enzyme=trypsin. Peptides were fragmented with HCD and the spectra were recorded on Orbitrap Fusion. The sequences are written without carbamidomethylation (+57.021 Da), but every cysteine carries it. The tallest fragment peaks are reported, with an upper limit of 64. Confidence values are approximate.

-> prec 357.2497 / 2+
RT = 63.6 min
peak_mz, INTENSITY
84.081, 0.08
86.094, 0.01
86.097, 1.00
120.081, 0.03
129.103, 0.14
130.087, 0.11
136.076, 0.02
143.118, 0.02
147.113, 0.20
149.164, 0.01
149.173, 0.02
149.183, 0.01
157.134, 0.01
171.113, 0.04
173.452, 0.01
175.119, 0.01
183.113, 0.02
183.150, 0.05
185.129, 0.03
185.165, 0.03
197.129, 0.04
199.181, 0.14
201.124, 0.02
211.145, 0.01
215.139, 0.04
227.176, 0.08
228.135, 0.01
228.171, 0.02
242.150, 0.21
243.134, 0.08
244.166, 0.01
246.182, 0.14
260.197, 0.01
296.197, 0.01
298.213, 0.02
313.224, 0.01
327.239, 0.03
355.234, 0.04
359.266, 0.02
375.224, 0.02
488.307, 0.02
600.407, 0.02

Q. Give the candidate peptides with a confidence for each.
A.
1. LGALLVK: 99%

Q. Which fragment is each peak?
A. 84.08 immonium K-17, 86.10 immonium L/I, 129.10 y1-18, 130.09 y1-17, 143.12 a2, 147.11 y1, 157.13 internal-AL-28, 171.11 b2, 185.13 internal-AL, 199.18 internal-LL-28, 227.18 internal-LL, 228.17 y2-18, 242.15 b3, 246.18 y2, 298.21 internal-ALL, 327.24 a4, 355.23 b4, 359.27 y3, 600.41 y6

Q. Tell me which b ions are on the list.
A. b2, b3 and b4.